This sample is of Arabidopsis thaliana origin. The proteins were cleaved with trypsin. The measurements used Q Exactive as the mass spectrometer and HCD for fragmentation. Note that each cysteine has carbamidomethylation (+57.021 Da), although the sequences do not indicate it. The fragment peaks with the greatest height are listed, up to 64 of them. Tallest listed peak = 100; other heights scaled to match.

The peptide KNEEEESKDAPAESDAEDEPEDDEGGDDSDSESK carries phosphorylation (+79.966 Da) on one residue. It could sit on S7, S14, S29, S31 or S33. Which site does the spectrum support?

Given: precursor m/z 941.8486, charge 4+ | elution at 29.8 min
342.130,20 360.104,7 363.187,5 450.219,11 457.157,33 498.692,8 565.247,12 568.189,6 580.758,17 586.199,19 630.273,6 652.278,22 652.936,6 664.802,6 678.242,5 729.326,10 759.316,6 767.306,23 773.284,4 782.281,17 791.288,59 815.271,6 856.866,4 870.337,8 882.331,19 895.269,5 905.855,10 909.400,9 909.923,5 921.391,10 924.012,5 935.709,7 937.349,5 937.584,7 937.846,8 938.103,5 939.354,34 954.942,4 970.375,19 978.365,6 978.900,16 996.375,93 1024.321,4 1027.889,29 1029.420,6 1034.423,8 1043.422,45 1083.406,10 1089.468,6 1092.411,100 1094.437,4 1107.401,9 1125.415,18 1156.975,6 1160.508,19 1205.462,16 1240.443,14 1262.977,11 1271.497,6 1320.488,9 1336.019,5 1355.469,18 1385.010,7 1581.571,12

For b10++ at 580.758, b13++ at 729.326 and b10 at 1160.508, S14 gives a match and placement on S7 gives none. Ion(s) y15++ at 791.288, y10 at 996.375 and b19++ at 1092.411: match for S14, no match for S29. Checked against y15++ at 791.288, y10 at 996.375 and b19++ at 1092.411: S14 fits, no fit for S31. The modification lies on S14, hence KNEEEESKDAPAES[Phospho]DAEDEPEDDEGGDDSDSESK.

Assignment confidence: 0.99
Ions assigned: 342.130 -> DEP internal | 360.104 -> EDD internal | 363.187 -> y3 | 450.219 -> y4 | 457.157 -> PEDD internal | 498.692 -> y10++ | 565.247 -> y5 | 580.758 -> b10++ | 586.199 -> PEDDE internal | 630.273 -> b5 | 652.278 -> y6 | 664.802 -> b12++ | 678.242 -> y13++ | 729.326 -> b13++ | 759.316 -> b6 | 767.306 -> y7 | 782.281 -> y15-H2O++ | 791.288 -> y15++ | 856.866 -> b16-H3PO4++ | 870.337 -> b15++ | 882.331 -> y8 | 905.855 -> b16++ | 921.391 -> b17-H3PO4++ | 937.349 -> precursor-H2O++++ | 937.584 -> precursor-NH3++++ | 939.354 -> y9 | 970.375 -> b17++ | 978.365 -> y10-H2O | 978.900 -> b18-H3PO4++ | 996.375 -> y10 | 1027.889 -> b18++ | 1043.422 -> b19-H3PO4++ | 1083.406 -> b19-H2O++ | 1089.468 -> b9 | 1092.411 -> b19++ | 1107.401 -> y11-H2O | 1125.415 -> y11 | 1160.508 -> b10 | 1205.462 -> b21++ | 1240.443 -> y12 | 1262.977 -> b22++ | 1271.497 -> b23-H3PO4++ | 1320.488 -> b23++ | 1336.019 -> b24-H3PO4++ | 1355.469 -> y13 | 1385.010 -> b24++ | 1581.571 -> y15